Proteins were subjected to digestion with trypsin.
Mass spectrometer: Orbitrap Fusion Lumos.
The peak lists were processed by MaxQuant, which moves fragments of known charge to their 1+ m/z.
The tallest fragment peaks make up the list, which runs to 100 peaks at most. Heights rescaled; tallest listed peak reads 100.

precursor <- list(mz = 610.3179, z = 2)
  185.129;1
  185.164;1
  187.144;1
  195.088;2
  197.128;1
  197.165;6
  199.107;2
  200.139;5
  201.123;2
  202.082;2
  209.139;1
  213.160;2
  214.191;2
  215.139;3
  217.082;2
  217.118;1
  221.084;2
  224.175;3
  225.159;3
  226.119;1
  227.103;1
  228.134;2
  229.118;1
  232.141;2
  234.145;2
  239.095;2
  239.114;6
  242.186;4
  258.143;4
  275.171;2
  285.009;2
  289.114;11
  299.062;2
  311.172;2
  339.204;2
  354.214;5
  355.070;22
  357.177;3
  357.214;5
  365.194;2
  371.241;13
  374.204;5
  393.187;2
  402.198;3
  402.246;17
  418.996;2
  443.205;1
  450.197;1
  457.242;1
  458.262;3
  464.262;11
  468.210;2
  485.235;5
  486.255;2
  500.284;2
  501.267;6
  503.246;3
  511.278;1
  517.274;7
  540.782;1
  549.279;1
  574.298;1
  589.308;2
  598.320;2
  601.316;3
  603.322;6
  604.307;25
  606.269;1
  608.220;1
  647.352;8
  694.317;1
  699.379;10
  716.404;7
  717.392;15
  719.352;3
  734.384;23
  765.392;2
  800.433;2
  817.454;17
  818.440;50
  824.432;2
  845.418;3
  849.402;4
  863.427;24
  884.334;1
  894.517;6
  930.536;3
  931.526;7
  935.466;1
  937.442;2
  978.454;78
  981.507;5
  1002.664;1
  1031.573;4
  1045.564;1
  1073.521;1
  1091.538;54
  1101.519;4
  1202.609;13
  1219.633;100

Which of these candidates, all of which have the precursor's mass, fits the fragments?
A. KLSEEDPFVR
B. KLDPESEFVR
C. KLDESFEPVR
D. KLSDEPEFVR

C = KLDESFEPVR. Matching the b and y ions to the spectrum gives 4 for A, 5 for B, 11 for C and 4 for D.

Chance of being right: 0.99
Peaks accounted for:
- 371.24: y3+
- 500.28: y4+
- 647.35: y5+
- 734.38: y6+
- 863.43: y7+
- 978.45: y8+
- 1091.54: y9+
- 242.19: b2+
- 357.21: b3+
- 486.26: b4+
- 849.40: b7+
- 354.21: y3-NH3+
- 845.42: y7-H2O+
- 1073.52: y9-H2O+
- 224.18: b2-H2O+
- 225.16: b2-NH3+
- 339.20: b3-H2O+
- 214.19: a2+
- 458.26: a4+
- 601.32: p-H2O++
- 1219.63: p+